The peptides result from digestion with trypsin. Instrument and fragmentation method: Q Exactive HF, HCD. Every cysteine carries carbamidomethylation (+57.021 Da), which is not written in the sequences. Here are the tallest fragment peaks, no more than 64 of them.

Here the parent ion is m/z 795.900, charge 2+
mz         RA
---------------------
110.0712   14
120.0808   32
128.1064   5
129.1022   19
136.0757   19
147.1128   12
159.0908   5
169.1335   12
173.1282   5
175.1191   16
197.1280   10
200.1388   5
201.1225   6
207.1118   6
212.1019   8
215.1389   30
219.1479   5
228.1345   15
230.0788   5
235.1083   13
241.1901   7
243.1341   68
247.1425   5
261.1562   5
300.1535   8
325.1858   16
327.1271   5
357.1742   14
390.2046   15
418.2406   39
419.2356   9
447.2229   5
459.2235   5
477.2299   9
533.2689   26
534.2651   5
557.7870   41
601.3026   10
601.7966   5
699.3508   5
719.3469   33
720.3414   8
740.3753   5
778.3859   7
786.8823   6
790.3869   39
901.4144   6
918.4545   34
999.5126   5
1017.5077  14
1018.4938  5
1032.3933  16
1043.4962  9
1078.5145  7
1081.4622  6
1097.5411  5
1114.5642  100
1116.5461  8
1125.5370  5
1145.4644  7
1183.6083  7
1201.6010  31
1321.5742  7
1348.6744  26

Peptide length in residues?
The peptide is 14 residues long.

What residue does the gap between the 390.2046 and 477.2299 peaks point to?
Gap of 87.0253 observed, consistent with residue mass 87.0320 for serine (S).

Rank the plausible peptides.
- IEFSPVQAWN[Deamidated]SGVR | 99%

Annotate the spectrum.
  120.0808 imm(F)
  159.0908 imm(W)
  169.1335 int(PV-CO)
  175.1191 y(1)
  197.1280 int(PV)
  200.1388 int(VQ-CO)
  207.1118 int(FS-CO)
  215.1389 a(2)
  228.1345 int(VQ)
  235.1083 int(FS)
  243.1341 b(2)
  325.1858 int(PVQ)
  390.2046 b(3)
  418.2406 y(4)
  459.2235 b(4)-H2O
  477.2299 b(4)
  533.2689 y(5)
  557.7870 y(10) 2+
  601.3026 y(11) 2+
  719.3469 y(6)
  790.3869 y(7)
  901.4144 y(8)-NH3
  918.4545 y(8)
  999.5126 y(9)-H2O
  1017.5077 y(9)
  1097.5411 y(10)-NH3
  1114.5642 y(10)
  1201.6010 y(11)
  1348.6744 y(12)

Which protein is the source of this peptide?
MICOS complex subunit MIC13 (micos13, A0A2U9C4U3), residues 71 to 84.

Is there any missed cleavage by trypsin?
The peptide contains none.

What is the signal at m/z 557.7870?
At m/z 557.7870 the ion is y(10) 2+, which denotes the last 10 residues (PVQAWNSGVR), charge 2+.